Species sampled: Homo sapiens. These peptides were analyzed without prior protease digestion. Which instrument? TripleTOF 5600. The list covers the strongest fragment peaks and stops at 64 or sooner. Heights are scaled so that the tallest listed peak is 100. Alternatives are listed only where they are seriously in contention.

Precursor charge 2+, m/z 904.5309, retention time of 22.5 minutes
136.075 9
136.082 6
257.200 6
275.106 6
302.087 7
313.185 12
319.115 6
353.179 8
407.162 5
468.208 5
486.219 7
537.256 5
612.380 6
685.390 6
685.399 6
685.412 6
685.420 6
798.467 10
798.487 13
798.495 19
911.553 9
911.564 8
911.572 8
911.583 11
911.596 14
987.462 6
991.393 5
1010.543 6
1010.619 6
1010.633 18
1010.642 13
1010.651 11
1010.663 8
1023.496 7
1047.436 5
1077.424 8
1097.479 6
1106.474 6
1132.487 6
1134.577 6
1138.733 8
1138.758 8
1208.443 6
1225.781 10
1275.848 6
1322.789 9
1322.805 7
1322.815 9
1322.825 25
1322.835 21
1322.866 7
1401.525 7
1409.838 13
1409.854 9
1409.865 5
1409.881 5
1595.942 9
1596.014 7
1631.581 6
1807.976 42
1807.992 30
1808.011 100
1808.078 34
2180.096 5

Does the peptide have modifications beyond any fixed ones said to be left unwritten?
The answer is yes: cyclisation to pyroglutamate on the N-terminus.

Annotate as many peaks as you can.
468.21 b5-H2O; 486.22 b5; 685.40 y7; 798.49 y8; 911.56 y9; 1010.54 b10; 1010.63 y10; 1138.73 y11; 1225.78 y12; 1322.82 y13; 1409.85 y14; 1595.94 y16; 1808.01 p

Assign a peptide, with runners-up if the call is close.
1) [Gln->pyro-Glu]-QTSVSPSKVILPRGGSVL	99%

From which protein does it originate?
Intercellular adhesion molecule 1 (ICAM1, P05362), residues 28 to 45.

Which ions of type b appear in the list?
b5 and b10.

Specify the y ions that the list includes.
y7, y8, y9, y10, y11, y12, y13, y14 and y16.